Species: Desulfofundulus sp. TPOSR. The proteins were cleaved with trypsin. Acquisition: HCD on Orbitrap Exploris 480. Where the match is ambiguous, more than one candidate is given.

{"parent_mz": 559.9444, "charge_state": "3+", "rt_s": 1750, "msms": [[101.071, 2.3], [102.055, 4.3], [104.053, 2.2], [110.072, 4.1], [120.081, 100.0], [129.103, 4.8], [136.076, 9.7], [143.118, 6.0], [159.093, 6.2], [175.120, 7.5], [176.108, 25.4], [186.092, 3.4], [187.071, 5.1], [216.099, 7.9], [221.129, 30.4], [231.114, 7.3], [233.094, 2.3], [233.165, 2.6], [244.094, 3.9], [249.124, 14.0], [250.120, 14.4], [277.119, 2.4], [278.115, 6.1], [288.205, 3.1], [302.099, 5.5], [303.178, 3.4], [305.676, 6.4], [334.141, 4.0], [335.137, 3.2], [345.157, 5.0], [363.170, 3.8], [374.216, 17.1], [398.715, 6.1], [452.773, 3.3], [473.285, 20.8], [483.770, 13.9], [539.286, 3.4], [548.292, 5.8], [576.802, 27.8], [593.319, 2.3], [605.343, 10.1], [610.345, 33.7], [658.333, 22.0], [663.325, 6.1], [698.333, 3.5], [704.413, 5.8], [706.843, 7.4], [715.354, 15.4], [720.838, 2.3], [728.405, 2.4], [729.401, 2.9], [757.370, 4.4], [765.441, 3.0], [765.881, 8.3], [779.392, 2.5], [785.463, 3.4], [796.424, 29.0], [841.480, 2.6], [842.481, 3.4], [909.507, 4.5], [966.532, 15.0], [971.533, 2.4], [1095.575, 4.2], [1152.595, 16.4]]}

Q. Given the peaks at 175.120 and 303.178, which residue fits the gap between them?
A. The residue matching the gap of 128.058 is glutamine (Q), residue mass 128.059.

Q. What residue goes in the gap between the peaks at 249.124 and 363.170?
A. Taking the difference yields 114.046, in agreement with asparagine (N), residue mass 114.043.

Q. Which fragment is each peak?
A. 175.120 y1+ +R | 303.178 y2+ +Q | 374.216 y3+ +A | 473.285 y4+ +V | 610.345 y5+ +H | 305.676 y5++ | 796.424 y6+ +W | 398.715 y6++ | 909.507 y7+ +L | 966.532 y8+ +G | 483.770 y8++ | 1095.575 y9+ +E | 548.292 y9++ | 1152.595 y10+ +G | 576.802 y10++ | 658.333 y11++ +Y | 715.354 y12++ +N | 765.881 y13++ +T | 249.124 b2+ +FT | 363.170 b3+ +N | 593.319 y5-NH3+ | 779.392 y6-NH3+ | 539.286 y9-H2O++ | 706.843 y12-NH3++ | 757.370 y13-NH3++ | 231.114 b2-H2O+ | 345.157 b3-H2O+ | 221.129 a2+ | 187.071 int. GE | 216.099 int. TN | 244.094 int. GEG | 250.120 int. NY-CO | 278.115 int. NY | 335.137 int. NYG | 101.071 Imm-Q | 102.055 Imm-E | 110.072 Imm-H | 120.081 Imm-F | 136.076 Imm-Y | 159.093 Imm-W

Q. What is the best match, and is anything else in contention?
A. FTNYGEGLWHVAQR (prob. 0.99)